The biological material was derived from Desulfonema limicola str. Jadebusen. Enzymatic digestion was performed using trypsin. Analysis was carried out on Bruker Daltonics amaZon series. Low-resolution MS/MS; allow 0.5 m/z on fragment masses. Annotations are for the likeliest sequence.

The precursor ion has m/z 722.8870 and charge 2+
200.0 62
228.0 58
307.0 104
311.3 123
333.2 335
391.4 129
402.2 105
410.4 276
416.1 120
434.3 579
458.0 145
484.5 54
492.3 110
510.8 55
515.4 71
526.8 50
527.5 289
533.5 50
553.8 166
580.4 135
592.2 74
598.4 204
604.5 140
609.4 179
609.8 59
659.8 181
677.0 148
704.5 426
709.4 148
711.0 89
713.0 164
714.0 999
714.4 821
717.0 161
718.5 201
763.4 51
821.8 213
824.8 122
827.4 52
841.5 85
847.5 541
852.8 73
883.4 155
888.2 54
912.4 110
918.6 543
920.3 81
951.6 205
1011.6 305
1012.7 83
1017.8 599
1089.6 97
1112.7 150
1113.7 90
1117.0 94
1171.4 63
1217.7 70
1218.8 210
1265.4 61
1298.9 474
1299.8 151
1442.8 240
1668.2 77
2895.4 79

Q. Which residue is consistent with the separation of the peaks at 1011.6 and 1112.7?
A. The gap amounts to 101.1; the matching residue is threonine (T) at residue mass 101.0.

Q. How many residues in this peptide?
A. 14 residues.

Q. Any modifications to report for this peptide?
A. Negative.

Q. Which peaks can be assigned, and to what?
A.
333.2,y3
434.3,y4
533.5,y5
604.5,y6
718.5,y7
847.5,y8
918.6,y9
1017.8,y10
1217.7,y12
609.4,y12 2+
228.0,b2
527.5,b5
598.4,b6
841.5,b8
912.4,b9
1011.6,b10
1112.7,b11
1298.9,b13
515.4,y5-H2O
311.3,b3-H2O
410.4,b4-H2O
580.4,b6-H2O
709.4,b7-H2O
200.0,a2
714.0,prec-H2O 2+
1012.7,b10 iso1
1113.7,b11 iso1
1299.8,b13 iso1

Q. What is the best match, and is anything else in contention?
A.
- NITVVAENAVTGEK - secure, 99%

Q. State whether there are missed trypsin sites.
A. The peptide contains none.